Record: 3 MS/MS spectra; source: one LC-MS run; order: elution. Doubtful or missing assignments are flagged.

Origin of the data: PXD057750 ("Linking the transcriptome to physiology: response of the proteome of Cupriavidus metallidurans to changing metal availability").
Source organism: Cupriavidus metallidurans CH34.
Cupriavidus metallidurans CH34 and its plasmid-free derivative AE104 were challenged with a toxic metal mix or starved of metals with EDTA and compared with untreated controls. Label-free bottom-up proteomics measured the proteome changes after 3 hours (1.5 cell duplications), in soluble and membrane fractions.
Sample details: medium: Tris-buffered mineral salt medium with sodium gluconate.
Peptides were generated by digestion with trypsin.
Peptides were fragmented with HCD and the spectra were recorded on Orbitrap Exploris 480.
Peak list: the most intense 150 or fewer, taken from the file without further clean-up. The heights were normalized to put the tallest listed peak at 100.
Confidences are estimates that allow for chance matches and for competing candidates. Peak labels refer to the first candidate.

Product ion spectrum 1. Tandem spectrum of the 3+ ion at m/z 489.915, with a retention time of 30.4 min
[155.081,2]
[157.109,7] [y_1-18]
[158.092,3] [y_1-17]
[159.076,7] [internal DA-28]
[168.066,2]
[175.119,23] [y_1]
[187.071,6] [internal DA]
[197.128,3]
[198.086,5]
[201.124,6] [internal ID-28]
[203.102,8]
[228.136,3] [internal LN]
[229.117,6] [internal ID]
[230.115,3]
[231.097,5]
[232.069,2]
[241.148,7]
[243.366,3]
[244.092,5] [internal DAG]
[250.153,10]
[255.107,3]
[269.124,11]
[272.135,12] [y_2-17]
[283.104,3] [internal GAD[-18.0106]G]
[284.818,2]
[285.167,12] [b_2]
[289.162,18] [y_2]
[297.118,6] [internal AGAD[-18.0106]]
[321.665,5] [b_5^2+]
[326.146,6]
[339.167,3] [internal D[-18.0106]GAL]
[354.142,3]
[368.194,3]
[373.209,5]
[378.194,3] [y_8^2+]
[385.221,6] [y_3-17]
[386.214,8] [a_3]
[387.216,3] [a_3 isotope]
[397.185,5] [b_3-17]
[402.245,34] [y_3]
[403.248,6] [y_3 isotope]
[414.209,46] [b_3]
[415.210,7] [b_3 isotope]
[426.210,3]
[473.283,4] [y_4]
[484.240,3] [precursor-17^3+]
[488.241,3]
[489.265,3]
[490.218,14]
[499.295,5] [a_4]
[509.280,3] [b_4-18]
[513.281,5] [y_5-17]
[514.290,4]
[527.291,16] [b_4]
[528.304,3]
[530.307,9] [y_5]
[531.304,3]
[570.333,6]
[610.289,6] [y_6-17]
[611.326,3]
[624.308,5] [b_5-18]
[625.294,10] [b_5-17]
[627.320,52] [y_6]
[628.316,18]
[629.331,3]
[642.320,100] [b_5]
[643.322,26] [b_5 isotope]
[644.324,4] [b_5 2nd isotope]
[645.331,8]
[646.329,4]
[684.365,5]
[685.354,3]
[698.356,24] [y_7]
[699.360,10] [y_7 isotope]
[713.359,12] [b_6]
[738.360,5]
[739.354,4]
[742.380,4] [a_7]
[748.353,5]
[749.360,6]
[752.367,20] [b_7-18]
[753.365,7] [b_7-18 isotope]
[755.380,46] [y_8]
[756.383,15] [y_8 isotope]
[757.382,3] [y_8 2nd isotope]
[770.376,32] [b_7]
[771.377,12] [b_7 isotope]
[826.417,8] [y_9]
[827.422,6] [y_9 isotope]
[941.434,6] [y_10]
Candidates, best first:
  RQEIDAGAD[-18.0106]GALNR - 90%
Calculated monoisotopic mass: 1466.7226 Da | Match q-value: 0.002 | Order taken from the database: R1-Q2

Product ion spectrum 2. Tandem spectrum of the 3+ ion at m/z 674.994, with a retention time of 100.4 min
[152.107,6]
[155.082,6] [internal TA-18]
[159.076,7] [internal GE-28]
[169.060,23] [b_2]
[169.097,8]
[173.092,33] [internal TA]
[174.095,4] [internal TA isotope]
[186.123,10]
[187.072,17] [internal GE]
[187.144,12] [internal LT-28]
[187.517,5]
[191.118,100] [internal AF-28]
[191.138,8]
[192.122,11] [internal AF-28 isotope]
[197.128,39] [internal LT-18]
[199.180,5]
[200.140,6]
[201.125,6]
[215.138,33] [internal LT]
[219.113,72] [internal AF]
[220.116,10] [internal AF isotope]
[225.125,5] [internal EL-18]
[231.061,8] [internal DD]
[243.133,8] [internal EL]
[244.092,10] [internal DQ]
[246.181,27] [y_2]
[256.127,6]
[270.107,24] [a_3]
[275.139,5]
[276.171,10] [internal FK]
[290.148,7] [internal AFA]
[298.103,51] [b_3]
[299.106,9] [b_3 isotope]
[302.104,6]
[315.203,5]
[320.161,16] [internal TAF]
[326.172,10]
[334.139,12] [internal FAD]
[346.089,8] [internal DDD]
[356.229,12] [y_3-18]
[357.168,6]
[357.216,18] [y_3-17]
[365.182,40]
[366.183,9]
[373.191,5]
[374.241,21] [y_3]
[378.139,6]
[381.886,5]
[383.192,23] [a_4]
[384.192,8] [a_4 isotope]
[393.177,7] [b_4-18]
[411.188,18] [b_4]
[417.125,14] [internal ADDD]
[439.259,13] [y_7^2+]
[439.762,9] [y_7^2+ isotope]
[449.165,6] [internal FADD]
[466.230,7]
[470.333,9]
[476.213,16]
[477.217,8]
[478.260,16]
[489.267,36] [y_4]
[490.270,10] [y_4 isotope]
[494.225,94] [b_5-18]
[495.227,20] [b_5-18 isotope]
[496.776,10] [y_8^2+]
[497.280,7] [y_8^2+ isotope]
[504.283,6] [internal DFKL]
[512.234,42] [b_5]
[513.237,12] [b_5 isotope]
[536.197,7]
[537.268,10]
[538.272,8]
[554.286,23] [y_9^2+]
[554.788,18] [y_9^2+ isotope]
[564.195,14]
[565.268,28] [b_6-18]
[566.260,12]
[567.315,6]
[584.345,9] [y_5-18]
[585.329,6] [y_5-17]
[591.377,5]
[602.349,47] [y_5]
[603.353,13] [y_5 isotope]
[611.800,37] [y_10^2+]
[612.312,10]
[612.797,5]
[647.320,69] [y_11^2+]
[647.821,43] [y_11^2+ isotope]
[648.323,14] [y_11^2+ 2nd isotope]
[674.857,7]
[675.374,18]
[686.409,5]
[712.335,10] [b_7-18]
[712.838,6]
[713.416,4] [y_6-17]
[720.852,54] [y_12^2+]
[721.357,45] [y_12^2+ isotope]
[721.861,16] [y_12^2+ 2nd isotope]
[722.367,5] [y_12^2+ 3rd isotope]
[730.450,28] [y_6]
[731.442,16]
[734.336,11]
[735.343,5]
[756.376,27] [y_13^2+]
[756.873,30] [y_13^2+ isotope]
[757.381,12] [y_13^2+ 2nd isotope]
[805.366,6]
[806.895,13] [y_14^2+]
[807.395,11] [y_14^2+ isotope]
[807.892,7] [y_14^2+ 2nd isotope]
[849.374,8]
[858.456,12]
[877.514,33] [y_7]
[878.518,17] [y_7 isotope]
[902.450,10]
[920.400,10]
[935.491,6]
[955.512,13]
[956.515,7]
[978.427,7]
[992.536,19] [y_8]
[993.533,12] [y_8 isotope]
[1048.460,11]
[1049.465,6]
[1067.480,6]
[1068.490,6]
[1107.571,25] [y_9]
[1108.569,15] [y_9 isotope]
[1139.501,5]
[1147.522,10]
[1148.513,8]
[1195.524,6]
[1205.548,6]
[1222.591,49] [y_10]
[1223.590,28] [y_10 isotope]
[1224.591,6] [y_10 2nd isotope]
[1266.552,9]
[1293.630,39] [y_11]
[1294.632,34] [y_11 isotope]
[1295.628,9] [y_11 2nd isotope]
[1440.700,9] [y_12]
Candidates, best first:
  [-18.0106]-EGELTAFADDDFKLDQVK - 55%
  another sequence or form - 45%

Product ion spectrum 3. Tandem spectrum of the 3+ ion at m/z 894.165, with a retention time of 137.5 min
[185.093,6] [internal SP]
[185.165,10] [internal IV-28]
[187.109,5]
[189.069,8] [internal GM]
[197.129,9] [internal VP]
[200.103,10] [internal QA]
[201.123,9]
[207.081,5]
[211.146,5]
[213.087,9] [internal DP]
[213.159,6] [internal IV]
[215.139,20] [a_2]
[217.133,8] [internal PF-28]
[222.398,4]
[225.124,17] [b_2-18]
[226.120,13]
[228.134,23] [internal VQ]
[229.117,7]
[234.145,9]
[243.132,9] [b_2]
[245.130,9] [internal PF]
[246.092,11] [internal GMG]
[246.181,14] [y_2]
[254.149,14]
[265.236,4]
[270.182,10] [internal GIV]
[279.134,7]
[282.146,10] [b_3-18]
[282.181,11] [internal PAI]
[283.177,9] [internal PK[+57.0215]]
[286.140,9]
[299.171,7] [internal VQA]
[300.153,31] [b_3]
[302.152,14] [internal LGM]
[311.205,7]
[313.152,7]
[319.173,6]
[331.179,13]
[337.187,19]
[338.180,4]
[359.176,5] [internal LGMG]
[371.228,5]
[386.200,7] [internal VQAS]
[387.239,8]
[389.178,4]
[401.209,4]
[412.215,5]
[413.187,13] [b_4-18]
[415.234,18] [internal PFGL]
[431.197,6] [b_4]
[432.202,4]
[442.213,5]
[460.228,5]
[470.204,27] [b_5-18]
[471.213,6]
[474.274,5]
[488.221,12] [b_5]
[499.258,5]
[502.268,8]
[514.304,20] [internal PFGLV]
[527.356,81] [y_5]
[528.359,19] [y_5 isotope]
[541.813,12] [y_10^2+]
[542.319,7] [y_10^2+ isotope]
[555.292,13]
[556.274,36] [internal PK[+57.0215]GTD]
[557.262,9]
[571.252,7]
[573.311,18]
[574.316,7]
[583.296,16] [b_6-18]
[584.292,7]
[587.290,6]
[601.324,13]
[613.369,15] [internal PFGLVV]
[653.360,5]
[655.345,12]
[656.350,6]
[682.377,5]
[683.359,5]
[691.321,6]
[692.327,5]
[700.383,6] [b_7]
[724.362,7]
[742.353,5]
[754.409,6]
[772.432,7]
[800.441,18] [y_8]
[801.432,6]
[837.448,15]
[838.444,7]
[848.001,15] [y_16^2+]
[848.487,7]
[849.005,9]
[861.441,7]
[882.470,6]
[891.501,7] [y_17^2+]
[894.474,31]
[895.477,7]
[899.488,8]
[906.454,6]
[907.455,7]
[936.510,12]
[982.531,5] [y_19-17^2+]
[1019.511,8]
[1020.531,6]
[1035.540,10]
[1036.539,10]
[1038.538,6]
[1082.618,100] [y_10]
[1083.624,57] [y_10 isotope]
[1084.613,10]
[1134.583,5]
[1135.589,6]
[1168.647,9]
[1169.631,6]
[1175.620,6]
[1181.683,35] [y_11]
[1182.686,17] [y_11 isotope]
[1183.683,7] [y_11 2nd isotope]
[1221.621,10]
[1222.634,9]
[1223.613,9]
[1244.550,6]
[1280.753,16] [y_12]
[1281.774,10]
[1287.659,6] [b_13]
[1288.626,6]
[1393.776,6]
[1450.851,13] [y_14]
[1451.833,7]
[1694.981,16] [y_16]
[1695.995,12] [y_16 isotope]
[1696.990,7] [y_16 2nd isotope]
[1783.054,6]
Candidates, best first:
  ELGMGIVQASPFGLVVPK[+57.0215]GTDPAIVK - 70%
  another sequence or form - 30%